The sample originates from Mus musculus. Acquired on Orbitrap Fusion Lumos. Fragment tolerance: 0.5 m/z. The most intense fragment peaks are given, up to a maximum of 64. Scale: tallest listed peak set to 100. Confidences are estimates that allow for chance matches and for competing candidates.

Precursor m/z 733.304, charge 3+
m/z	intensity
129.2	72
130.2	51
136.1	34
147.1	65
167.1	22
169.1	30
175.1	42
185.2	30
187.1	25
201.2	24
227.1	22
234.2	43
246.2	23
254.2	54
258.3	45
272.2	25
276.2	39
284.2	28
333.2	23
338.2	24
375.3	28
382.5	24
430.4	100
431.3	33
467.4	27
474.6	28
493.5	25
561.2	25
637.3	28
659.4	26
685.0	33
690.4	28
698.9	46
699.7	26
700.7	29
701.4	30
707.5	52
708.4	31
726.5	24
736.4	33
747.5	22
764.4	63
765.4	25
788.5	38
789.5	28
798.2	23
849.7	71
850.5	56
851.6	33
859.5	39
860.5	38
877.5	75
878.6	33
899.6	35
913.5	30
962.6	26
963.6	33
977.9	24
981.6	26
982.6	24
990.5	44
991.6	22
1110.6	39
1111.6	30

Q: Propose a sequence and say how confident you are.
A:
* AVS[Phospho]MHEVNMEMAENDPVSK (near certain, 99%)

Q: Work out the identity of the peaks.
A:
147.1	y_1
234.2	y_2
333.2	y_3
167.1	y_3++
430.4	y_4
659.4	y_6
788.5	y_7
859.5	y_8
990.5	y_9
338.2	b_3
129.2	y_1-H2O
637.3	b_6-H3PO4
736.4	b_7-H3PO4
700.7	prec-H3PO4+++
431.3	y_4 isotope
991.6	y_9 isotope

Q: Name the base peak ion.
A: m/z 430.4 is due to y_4, that is, the last 4 residues (PVSK), charge 1+.

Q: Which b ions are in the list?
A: b3.

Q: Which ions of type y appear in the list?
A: y1, y2, y3, y4, y6, y7, y8 and y9.

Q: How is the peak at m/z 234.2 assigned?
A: m/z 234.2 = y_2; the last 2 residues (SK), charge 1+.